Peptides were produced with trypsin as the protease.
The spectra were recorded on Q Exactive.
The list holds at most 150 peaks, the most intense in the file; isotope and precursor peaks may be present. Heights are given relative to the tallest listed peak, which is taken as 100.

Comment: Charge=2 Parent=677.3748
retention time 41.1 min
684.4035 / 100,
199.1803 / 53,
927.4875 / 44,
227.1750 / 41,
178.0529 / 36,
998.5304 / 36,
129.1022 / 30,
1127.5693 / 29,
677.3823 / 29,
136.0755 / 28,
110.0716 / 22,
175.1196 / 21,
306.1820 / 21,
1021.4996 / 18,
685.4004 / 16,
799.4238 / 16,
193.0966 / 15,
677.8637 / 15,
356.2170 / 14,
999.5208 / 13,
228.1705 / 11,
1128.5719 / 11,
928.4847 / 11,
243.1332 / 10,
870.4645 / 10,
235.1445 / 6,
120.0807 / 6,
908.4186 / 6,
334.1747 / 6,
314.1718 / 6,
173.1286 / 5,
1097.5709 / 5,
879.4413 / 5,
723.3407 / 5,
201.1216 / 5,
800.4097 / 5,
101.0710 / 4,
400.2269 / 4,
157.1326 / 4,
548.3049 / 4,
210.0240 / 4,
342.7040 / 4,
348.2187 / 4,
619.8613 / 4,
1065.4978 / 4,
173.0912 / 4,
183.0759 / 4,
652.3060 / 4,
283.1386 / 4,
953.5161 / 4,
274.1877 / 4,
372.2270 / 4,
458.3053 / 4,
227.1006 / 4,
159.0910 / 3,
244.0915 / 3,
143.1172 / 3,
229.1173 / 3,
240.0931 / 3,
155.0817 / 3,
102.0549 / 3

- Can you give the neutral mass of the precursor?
  The neutral mass is 1352.735 Da, from (m/z − 1.00728) × 2.

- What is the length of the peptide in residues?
  It contains 13 residues.

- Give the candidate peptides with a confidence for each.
  1) LLEAGADPEAIVR (confidence 99%)

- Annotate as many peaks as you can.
  102.0549 -> immonium E | 175.1196 -> y(1) | 199.1803 -> a(2) | 227.1006 -> internal PE | 227.1750 -> b(2) | 243.1332 -> internal LE | 244.0915 -> internal GAD | 274.1877 -> y(2) | 314.1718 -> internal LEA | 342.7040 -> y(6)(2+) | 356.2170 -> b(3) | 458.3053 -> y(4) | 684.4035 -> y(6) | 685.4004 -> y(6) iso1 | 799.4238 -> y(7) | 870.4645 -> y(8) | 927.4875 -> y(9) | 928.4847 -> y(9) iso1 | 998.5304 -> y(10) | 1127.5693 -> y(11) | 1128.5719 -> y(11) iso1